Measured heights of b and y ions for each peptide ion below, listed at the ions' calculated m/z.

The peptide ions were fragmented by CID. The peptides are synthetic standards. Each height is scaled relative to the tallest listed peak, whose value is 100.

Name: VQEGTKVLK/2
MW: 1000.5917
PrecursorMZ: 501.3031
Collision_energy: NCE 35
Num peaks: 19
147.113 3 y1
228.134 30 b2
260.197 5 y2
357.177 10 b3
359.265 4 y3
371.708 2 b7++
387.740 2 y7++
414.198 3 b4
428.250 2 b8++
451.769 28 y8++
487.360 5 y4
515.246 2 b5
588.408 3 y5
643.341 3 b6
645.429 31 y6
742.409 7 b7
774.472 100 y7
855.493 17 b8
902.531 2 y8

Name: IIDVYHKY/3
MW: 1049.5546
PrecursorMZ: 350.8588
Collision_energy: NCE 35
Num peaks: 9
182.081 3 y1
227.175 8 b2
310.176 1 y2
342.202 6 b3
355.187 2 y5++
412.701 100 y6++
447.235 2 y3
469.243 89 y7++
610.298 3 y4

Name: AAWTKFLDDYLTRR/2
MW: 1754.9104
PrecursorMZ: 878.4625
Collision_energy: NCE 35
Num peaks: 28
329.161 4 b3
331.220 1 y2
430.208 12 b4
432.268 1 y3
469.738 1 y7++
545.352 3 y4
558.303 5 b5
599.814 3 y9++
606.290 4 b10++
663.862 4 y10++
705.372 19 b6
708.415 100 y5
713.356 3 b12++
714.386 13 y11++
791.407 13 b13++
807.425 21 y12++
818.456 17 b7
823.442 98 y6
842.944 4 y13++
933.483 75 b8
938.469 4 y7
1048.510 61 b9
1051.553 4 y8
1198.621 6 y9
1211.573 2 b10
1324.657 1 b11
1326.716 2 y10
1581.806 15 b13

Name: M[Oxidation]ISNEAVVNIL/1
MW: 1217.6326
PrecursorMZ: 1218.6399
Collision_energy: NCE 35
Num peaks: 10
591.244 3 b5
628.403 2 y6
662.281 4 b6
757.445 1 y7
761.350 14 b7
860.418 22 b8
958.520 3 y9
974.461 10 b9
1071.604 2 y10
1087.545 100 b10

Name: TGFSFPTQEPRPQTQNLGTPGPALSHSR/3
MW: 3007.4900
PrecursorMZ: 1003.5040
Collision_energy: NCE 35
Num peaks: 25
461.249 4 y9++
486.242 2 y4
540.245 2 b5
767.416 3 y7
768.400 2 y15++
824.437 11 y8
866.404 1 b8
880.956 3 y17++
908.934 1 b16++
921.490 25 y9
965.476 5 b17++
1007.532 3 y19++
1022.538 3 y10
1044.511 7 b19++
1072.054 7 y20++
1079.559 8 y11
1136.083 3 y21++
1186.607 4 y22++
1192.643 2 y12
1235.133 100 y23++
1248.601 2 b11
1306.686 1 y13
1308.667 9 y24++
1352.183 8 y25++
1417.696 1 b27++

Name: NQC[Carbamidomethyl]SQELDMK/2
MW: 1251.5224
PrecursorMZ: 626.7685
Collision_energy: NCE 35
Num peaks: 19
243.109 25 b2
278.153 23 y2
382.186 4 y6++
393.180 29 y3
403.139 15 b3
425.702 3 y7++
490.171 5 b4
505.718 5 y8++
506.264 21 y4
569.747 21 y9++
618.230 75 b5
635.307 11 y5
747.273 8 b6
763.365 11 y6
850.398 42 y7
860.357 11 b7
975.384 16 b8
1010.428 100 y8
1106.424 8 b9

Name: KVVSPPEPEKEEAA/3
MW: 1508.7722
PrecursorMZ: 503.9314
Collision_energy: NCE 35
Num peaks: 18
256.166 2 b5++
304.692 9 b6++
327.239 14 b3
369.213 18 b7++
387.187 100 y7++
414.271 7 b4
482.261 2 b9++
511.324 10 b5
547.272 1 y5
548.761 6 y10++
592.278 6 y11++
610.830 1 b11++
675.351 15 b12++
676.315 3 y6
691.346 1 y13++
710.870 55 b13++
737.419 48 b7
773.368 40 y7

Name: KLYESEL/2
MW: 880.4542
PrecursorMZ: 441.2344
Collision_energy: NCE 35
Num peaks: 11
132.102 12 y1
242.186 7 b2
261.145 3 y2
348.177 13 y3
375.687 9 b6++
405.250 12 b3
477.219 9 y4
534.292 23 b4
621.324 9 b5
640.282 10 y5
750.367 100 b6

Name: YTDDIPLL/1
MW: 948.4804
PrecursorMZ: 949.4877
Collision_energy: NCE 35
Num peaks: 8
342.239 50 y3
380.145 2 b3
455.323 4 y4
495.172 13 b4
570.350 1 y5
608.256 100 b5
705.309 7 b6
818.393 20 b7

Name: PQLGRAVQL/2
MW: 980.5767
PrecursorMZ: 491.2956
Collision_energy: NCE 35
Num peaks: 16
226.119 50 b2
260.160 9 y2
312.185 1 b6++
339.203 16 b3
359.229 2 y3
361.719 9 b7++
425.748 100 b8++
442.769 3 y8++
552.325 7 b5
586.367 2 y5
623.362 6 b6
643.389 42 y6
722.431 49 b7
756.473 91 y7
850.489 6 b8
884.531 10 y8

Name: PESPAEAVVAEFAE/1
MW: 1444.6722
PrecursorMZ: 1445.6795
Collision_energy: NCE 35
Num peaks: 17
482.225 4 b5
611.267 19 b6
665.314 3 y6
682.304 28 b7
764.383 4 y7
781.373 52 b8
835.420 4 y8
880.441 58 b9
951.478 47 b10
964.462 3 y9
1035.499 3 y10
1080.521 77 b11
1132.552 15 y11
1219.584 9 y12
1227.589 100 b12
1298.626 98 b13
1348.627 2 y13